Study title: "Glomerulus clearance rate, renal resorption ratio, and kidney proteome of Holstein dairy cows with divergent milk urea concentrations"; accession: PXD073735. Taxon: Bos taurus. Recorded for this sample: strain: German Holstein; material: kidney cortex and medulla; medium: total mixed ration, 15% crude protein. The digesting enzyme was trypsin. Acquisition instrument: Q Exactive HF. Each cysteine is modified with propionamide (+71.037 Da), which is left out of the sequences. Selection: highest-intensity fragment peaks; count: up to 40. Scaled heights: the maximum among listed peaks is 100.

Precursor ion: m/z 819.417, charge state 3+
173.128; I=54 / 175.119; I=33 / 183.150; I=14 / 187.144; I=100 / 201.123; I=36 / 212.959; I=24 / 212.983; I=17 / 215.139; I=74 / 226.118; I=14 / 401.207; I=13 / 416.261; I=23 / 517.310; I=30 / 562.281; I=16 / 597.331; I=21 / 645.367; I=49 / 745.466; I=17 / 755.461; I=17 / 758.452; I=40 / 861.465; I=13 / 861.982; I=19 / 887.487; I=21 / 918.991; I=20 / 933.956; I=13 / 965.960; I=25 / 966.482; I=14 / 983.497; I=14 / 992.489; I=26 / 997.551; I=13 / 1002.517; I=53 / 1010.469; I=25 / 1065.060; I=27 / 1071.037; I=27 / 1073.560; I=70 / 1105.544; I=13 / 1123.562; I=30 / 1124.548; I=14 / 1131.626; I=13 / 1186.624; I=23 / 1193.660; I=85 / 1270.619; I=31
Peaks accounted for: 175.119 y1 +R | 416.261 y4 +GLA | 517.310 y5 +T | 645.367 y6 +Q | 758.452 y7 +I | 887.487 y8 +E | 1002.517 y9 +D | 1073.560 y10 +A | 1186.624 y11 +I | 1010.469 b8 | 1123.562 b9 +L | 562.281 b9++ | 1270.619 b10 +F | 1105.544 b9-H2O | 215.139 a2
Proposed peptides:
  ELCTQHQVLFIADEIQTGLAR - 90%
PTMs: only the fixed ones
Intensity explained: 45%
Cleavages seen: 11 of 20
Species: Bos taurus
Neutral mass: 2455.229 Da
Stretches of unproven order: E1-V8, G18-A20